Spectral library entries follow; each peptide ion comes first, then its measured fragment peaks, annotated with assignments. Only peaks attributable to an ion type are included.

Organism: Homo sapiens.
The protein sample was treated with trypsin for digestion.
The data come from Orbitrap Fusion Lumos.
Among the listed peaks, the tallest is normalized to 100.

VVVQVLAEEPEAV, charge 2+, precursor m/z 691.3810
171.113 26 y2-H2O
171.148 44 a2
189.123 78 y2
199.143 57 b2
397.204 34 y4-H2O
415.218 100 y4
426.271 98 b4
525.338 67 b5
638.420 51 b6
709.461 29 b7
967.541 67 b9
Certainty: near certain, 99%

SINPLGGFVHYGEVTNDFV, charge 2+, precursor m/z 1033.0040
173.128 100 a2
201.123 35 b2
265.155 25 y2
315.167 30 b3
325.188 22 int(INP)
331.125 31 int(TND)
377.145 11 int(NDF)
382.209 6 int(NPLG)
395.194 7 b4-NH3
412.219 13 b4
571.325 8 int(PLGGFV)
1022.537 8 b10
1162.520 11 y10-H2O
1180.517 14 y10
1185.598 7 b11
1371.662 26 b13
1470.721 12 b14
1483.677 7 y13
1523.684 7 y14-NH3
1540.700 27 y14
1733.811 7 y16-NH3
1750.833 20 y16
Certainty: near certain, 99%

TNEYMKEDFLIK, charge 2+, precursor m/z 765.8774
129.102 82 y1-H2O
130.086 58 y1-NH3
136.075 14 immonium Y
147.113 97 y1
199.070 15 b2-NH3
216.098 100 b2
244.092 17 int(NE)
260.197 61 y2
328.115 23 b3-NH3
345.141 83 b3
392.147 15 int(EDF)
505.229 19 int(EDFL)
508.205 22 b4
520.351 40 y4
635.374 14 y5
658.341 14 y10++
746.412 19 y6-H2O
747.405 17 y6-NH3
756.867 17 prec-H2O++
892.520 65 y7
1011.418 27 b8
1023.559 54 y8
1158.481 38 b9
1186.625 61 y9
1271.562 28 b10
1315.666 28 y10
Certainty: near certain, 99%

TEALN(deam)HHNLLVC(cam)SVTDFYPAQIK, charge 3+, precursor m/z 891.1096
203.102 20 a2
231.097 40 b2
260.196 8 y2
297.156 48 int(PAQ)
302.134 24 b3
329.127 13 int(VC(cam)S-H2O)
347.137 11 int(VC(cam)S)
410.239 13 int(PAQI)
459.710 14 b8++
502.253 15 int(HHNL)
516.250 46 b9++
556.346 100 y5
563.788 9 b10-H2O++
572.789 30 b10++
622.326 15 b11++
667.306 9 b6
702.349 11 b12++
719.409 36 y6
745.859 7 b13++
866.477 28 y7
981.503 32 y8
1031.493 28 b9
1082.552 65 y9
1144.574 27 b10
1181.634 10 y10
1243.638 32 b11
1268.657 20 y11
Certainty: very likely, 90%
Also possible: TEALNHHN(deam)LLVC(cam)SVTDFYPAQIK (long shot, 5%)